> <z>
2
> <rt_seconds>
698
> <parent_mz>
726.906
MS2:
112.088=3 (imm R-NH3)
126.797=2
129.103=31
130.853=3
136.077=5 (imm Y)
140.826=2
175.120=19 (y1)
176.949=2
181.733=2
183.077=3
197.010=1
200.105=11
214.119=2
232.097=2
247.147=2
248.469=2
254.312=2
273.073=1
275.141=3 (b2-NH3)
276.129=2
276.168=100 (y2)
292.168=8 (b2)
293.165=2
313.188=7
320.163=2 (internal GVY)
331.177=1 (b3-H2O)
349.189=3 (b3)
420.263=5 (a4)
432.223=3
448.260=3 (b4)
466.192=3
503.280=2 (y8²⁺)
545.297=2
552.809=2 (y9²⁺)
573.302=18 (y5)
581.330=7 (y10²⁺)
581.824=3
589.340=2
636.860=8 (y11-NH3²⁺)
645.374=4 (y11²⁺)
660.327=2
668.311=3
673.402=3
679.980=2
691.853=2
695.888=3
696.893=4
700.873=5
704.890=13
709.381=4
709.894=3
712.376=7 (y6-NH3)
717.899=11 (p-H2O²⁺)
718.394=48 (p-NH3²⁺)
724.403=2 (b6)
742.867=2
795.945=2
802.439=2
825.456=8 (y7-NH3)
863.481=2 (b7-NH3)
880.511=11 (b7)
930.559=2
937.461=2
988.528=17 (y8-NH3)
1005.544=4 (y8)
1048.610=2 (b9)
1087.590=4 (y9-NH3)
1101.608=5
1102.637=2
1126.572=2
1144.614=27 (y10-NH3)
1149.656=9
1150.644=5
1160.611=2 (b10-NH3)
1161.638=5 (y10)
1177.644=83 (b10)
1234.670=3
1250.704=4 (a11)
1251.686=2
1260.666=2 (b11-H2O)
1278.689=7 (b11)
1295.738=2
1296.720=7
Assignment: YKGVYLRPAETR
Certainty: 99%
Could also be: none close
Modifications: none; Intensity explained: 71%; Backbone bonds with an ion: 9 of 11; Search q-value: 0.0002; Protein: sulfate adenylyltransferase (sat, A0A4P6HMC6); Location: 186-197; Observed mass: 1451.797 Da; Order not shown by the fragments: Y5-L6, P8-A9

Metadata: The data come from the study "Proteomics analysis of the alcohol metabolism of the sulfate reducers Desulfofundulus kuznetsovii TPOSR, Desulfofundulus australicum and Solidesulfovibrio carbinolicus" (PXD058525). The proteins underwent trypsin digestion. The fragmentation method was HCD, and the measurements were made on Orbitrap Exploris 480.